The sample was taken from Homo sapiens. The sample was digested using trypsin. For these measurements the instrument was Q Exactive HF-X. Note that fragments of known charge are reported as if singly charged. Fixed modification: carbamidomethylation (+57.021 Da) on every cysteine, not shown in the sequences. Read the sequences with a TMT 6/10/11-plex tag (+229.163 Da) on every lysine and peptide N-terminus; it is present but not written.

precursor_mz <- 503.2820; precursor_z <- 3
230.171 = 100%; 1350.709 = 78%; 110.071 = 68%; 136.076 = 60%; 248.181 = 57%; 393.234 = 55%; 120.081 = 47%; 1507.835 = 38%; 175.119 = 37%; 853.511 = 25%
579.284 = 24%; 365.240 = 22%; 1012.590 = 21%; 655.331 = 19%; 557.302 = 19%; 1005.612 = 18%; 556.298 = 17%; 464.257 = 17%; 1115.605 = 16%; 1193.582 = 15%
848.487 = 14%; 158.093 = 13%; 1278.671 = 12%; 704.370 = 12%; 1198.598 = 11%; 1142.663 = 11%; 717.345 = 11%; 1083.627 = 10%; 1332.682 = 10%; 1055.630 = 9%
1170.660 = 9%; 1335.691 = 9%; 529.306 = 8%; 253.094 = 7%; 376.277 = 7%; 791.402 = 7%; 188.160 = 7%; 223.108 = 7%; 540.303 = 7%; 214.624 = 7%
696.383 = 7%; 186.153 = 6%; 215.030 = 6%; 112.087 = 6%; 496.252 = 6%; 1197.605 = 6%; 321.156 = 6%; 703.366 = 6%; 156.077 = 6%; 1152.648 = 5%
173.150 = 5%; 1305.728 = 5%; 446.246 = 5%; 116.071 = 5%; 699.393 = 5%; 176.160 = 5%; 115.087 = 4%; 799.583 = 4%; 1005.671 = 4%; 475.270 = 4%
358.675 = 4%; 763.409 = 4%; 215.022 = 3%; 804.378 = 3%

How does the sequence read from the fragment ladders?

Precursor (3+) at m/z 503.2820: neutral mass 1506.824 Da.

Starting from water plus a proton (19.018), the y series reads from the C-terminus:
y1 175.119: +156.101 = R
y? 496.252: +321.133 = a gap, not read here
y? 853.511: +357.259 = K(+229.16)
y? 1115.605: +262.094 = a gap consistent with D + F, or M + M
Remainder from the last y ion to MH+: 392.23 = Y with the terminal +229.16

With a proton (1.007) as the starting point, the b ladder from the N-terminus reads:
b1 393.234: +392.227 = Y with the terminal +229.16
b2 540.303: +147.069 = F
b3 655.331: +115.028 = D
b4 1012.590: +357.259 = K(+229.16)
b5 1083.627: +71.037 = A
b6 1170.660: +87.033 = S
MH+ - H2O - last b ion: 319.16 = a gap consistent with R + Y

From b 1170.660, y 175.119 and the neutral mass: 163.06 = Y

Match = YFDKASYR, mass (calc.) = 1506.824 Da.

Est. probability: 0.99
Assigned peaks:
  112.087 Imm-R-17
  120.081 Imm-F
  136.076 Imm-Y
  158.093 y1-17
  175.119 y1
  230.171 tag ion
  321.156 y2-17
  365.240 a1
  393.234 b1
  496.252 y4
  540.303 b2
  655.331 b3
  853.511 y5
  1012.590 b4
  1055.630 a5
  1083.627 b5
  1115.605 y7
  1142.663 a6
  1152.648 b6-18
  1170.660 b6
  1507.835 precursor